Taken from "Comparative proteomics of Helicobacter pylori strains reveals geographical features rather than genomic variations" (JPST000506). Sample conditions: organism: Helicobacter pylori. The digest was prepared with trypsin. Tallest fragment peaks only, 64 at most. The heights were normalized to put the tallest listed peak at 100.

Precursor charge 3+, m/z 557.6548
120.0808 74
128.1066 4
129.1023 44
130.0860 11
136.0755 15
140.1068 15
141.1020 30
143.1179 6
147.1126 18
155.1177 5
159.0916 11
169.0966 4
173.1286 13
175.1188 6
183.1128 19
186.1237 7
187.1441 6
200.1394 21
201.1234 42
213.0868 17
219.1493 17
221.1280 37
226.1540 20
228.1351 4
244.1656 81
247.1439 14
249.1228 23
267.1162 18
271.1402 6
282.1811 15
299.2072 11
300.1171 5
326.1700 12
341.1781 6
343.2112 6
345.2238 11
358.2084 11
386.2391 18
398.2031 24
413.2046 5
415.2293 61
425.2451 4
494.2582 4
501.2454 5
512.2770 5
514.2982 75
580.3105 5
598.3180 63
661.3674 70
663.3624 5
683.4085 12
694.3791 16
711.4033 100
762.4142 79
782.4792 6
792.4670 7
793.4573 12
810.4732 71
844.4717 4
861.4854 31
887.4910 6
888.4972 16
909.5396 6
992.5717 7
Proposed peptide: [Carbamidomethyl]-KLSPDLVVTFVGNPK, 80%; K[Carbamidomethyl]LSPDLVVTFVGNPK, 10%
Interpreted peaks (best match): 147.1126 [y1], 244.1656 [y2], 358.2084 [y3], 415.2293 [y4], 514.2982 [y5], 661.3674 [y6], 762.4142 [y7], 861.4854 [y8], 186.1237 [b1], 299.2072 [b2], 386.2391 [b3], 598.3180 [b5], 711.4033 [b6], 810.4732 [b7], 909.5396 [b8], 129.1023 [y1-H2O], 130.0860 [y1-NH3], 226.1540 [y2-H2O], 341.1781 [y3-NH3], 398.2031 [y4-NH3], 282.1811 [b2-NH3], 141.1020 [b2-H2O++], 580.3105 [b5-H2O], 694.3791 [b6-NH3], 792.4670 [b7-H2O], 992.5717 [b9-H2O], 683.4085 [a6], 782.4792 [a7], 173.1286 [int. LS-CO], 183.1128 [int. LS-H2O], 201.1234 [int. LS], 213.0868 [int. PD], 219.1493 [int. FV-CO], 221.1280 [int. TF-CO], 247.1439 [int. FV], 249.1228 [int. TF], 271.1402 [int. VGN], 300.1171 [int. SPD], 326.1700 [int. PDL], 413.2046 [int. LSPD], 120.0808 [immonium F]